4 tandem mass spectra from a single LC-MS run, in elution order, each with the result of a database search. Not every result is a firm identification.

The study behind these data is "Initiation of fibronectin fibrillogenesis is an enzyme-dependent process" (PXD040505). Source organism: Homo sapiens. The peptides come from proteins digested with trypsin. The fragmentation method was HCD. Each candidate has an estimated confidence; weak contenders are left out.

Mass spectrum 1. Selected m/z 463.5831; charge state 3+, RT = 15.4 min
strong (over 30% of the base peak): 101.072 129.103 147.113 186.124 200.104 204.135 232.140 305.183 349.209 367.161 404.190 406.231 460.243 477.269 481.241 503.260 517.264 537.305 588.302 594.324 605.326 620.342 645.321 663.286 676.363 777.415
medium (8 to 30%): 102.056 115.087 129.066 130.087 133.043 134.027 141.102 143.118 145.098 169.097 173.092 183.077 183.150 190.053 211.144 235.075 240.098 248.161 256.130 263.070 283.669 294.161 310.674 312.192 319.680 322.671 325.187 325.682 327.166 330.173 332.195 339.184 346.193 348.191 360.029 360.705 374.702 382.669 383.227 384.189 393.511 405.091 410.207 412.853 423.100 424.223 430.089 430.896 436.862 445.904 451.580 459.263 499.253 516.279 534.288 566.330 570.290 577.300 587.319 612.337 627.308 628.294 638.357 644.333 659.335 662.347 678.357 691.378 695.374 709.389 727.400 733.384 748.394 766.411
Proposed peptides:
- [Carbamidomethyl]-ESKPLTAQQTTK [0.30]
- ESK[Carbamidomethyl]PLTAQQTTK [0.30]
- E[Carbamidomethyl]SKPLTAQQTTK [0.15]
Peaks accounted for (top candidate):
147.113 y1
248.161 y2
349.209 y3
477.269 y4
605.326 y5
676.363 y6
777.415 y7
499.253 b4
612.337 b5
129.103 y1-H2O
130.087 y1-NH3
459.263 y4-H2O
460.243 y4-NH3
587.319 y5-H2O
588.302 y5-NH3
294.161 y5-H2O^2
659.335 y6-NH3
330.173 y6-NH3^2
384.189 b3-H2O
481.241 b4-H2O
594.324 b5-H2O
695.374 b6-H2O
348.191 b6-H2O^2
766.411 b7-H2O
312.192 int. PLT
383.227 int. PLTA
101.072 immonium Q
102.056 immonium E

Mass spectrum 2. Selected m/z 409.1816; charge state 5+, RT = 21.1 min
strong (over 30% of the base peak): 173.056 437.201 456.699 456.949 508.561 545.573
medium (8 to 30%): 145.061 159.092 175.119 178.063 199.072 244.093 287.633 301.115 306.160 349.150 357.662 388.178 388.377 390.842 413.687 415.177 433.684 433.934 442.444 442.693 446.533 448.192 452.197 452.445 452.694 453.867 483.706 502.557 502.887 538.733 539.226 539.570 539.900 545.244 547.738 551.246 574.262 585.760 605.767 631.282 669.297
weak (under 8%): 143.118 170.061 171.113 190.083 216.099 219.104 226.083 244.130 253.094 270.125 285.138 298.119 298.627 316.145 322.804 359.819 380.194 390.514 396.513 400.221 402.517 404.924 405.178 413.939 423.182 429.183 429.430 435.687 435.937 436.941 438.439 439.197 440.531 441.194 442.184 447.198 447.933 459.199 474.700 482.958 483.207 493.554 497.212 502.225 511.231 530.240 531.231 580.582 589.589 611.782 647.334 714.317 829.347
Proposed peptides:
- IGDQWDKQH[Carbamidomethyl]DMGHMMR [0.10]
- [Carbamidomethyl]-IGDQWDKQHDMGHMMR [0.10]
- IGDQWDK[Carbamidomethyl]QHDMGHMMR [0.05]
Peaks accounted for (top candidate):
175.119 y1
306.160 y2
437.201 y3
219.104 y3^2
574.262 y4
287.633 y4^2
631.282 y5
316.145 y5^2
171.113 b2
413.687 b7-NH3^2
143.118 a2
159.092 immonium W

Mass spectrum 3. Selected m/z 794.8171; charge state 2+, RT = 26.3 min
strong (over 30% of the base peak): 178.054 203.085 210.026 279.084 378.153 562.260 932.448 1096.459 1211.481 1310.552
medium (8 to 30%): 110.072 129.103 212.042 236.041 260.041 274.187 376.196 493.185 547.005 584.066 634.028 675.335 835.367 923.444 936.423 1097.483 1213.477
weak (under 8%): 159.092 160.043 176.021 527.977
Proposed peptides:
- M[Oxidation]MVDC[Carbamidomethyl]TC[Carbamidomethyl]LGEGSGR [0.60]
- MM[Oxidation]VDC[Carbamidomethyl]TC[Carbamidomethyl]LGEGSGR [0.40]
Source protein: Fibronectin (FN1, P02751)
Peaks accounted for (top candidate):
376.196 y4
562.260 y6
835.367 y8
936.423 y9
1096.459 y10
1211.481 y11
1310.552 y12
279.084 b2
378.153 b3
493.185 b4

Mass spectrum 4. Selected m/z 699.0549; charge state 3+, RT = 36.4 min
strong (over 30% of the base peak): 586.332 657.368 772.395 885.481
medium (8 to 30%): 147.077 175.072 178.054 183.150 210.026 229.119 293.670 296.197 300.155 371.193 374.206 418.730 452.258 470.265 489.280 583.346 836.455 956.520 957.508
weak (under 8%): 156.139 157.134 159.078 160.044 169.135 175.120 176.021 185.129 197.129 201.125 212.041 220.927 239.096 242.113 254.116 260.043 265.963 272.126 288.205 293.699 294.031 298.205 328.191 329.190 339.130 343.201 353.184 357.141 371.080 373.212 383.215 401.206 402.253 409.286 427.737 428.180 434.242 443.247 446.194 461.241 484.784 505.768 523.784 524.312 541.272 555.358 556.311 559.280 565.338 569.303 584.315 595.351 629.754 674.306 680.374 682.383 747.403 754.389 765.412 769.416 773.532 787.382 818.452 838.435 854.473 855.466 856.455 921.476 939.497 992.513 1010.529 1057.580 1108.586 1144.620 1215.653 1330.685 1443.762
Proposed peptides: no peptide assigned